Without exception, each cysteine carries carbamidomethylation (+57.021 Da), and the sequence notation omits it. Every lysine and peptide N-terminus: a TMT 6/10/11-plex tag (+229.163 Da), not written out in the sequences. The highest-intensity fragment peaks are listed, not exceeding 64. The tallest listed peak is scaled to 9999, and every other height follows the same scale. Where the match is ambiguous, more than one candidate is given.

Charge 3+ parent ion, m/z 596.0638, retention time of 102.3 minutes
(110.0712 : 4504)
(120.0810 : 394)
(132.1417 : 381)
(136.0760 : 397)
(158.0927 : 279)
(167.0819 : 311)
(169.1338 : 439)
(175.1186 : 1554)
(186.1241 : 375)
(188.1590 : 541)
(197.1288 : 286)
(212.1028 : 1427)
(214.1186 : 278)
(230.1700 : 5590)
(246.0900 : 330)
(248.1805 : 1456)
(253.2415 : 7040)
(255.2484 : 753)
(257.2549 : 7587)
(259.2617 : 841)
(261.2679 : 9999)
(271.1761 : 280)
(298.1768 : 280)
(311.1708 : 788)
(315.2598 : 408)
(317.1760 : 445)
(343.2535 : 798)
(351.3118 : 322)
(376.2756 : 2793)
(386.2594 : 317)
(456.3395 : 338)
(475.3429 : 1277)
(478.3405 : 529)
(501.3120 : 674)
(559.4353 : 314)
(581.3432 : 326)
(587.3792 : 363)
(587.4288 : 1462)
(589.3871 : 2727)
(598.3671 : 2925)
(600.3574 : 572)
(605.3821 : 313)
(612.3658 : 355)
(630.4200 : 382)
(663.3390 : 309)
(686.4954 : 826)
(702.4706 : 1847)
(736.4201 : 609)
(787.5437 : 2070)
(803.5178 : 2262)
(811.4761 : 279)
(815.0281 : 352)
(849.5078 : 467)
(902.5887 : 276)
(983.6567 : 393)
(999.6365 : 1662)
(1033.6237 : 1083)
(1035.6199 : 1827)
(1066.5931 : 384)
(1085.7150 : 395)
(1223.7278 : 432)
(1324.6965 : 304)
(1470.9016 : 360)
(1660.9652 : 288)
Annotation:
* 376.2756 = y1
* 475.3429 = y2
* 589.3871 = y3
* 702.4706 = y4
* 803.5178 = y5
* 902.5887 = y6
* 999.6365 = y7
* 587.4288 = b1
* 686.4954 = b2
* 787.5437 = b3
* 983.6567 = b5
* 559.4353 = a1
* 298.1768 = int. VTP
* 230.1700 = whole tag
Interpretation: KVTPVTLNVK
Chance of being right: 0.99
Modified residues: only the fixed ones
Chemical formula: C74[13C]12H151N16[15N]3O20
Intensity explained: 30%
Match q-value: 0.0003
Taxon: Mytilus galloprovincialis
Observed mass: 1785.170 Da

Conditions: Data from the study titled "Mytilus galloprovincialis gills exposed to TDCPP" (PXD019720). Organism of origin: Mytilus galloprovincialis. Sample conditions: run type: fraction series; material: gills; mixed conditions: control, solvent control (acetone) and TDCPP 10 µg/L at 7 and 28 days; extract: high pH reversed-phase peptide fraction; fraction: fraction 8. The enzyme used for digestion was trypsin. Recorded on LTQ Orbitrap Elite.